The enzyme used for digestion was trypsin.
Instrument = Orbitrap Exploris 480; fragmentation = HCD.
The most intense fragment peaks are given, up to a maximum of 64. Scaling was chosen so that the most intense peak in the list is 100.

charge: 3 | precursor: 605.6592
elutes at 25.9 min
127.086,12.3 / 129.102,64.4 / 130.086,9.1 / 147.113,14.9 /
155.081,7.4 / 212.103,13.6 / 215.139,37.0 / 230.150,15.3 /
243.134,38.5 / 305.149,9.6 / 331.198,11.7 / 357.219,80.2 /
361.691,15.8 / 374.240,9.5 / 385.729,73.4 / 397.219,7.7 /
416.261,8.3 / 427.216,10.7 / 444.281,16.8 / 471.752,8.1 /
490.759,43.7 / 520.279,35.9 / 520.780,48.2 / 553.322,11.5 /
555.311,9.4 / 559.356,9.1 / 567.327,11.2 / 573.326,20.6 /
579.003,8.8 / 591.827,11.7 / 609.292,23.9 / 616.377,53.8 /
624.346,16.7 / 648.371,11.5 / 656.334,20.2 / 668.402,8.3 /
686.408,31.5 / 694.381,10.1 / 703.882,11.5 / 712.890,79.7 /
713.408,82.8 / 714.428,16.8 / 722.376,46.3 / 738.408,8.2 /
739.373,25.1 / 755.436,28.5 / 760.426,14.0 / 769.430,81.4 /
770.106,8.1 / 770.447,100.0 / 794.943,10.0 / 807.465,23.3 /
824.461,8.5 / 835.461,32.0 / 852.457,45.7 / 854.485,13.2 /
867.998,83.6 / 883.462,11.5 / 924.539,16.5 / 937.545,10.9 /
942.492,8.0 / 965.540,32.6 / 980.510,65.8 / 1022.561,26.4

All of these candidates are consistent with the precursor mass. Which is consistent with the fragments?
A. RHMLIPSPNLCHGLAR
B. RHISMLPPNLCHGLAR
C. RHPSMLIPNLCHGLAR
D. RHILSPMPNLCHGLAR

Pick C, RHPSMLIPNLCHGLAR.

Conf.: 99%
Explained peaks:
b5^2+ 305.149
b6^2+ 361.691
y4 416.261
y9^2+ 490.759
y5 553.322
b5 609.292
y6 656.334
a6 694.381
y13-H2O^2+ 703.882
y13^2+ 712.890
b6 722.376
a7 807.465
b7 835.461
y8 883.462
y9 980.510
Likely co-fragmented peptide: IETTKIPADRIGELIGPGGKNIK, 4+, precursor 605.85. Ions: y1 147.113, b2 243.134, y3 374.240, y5 559.356, b5 573.326, y6 616.377, b6 686.408, y8 770.447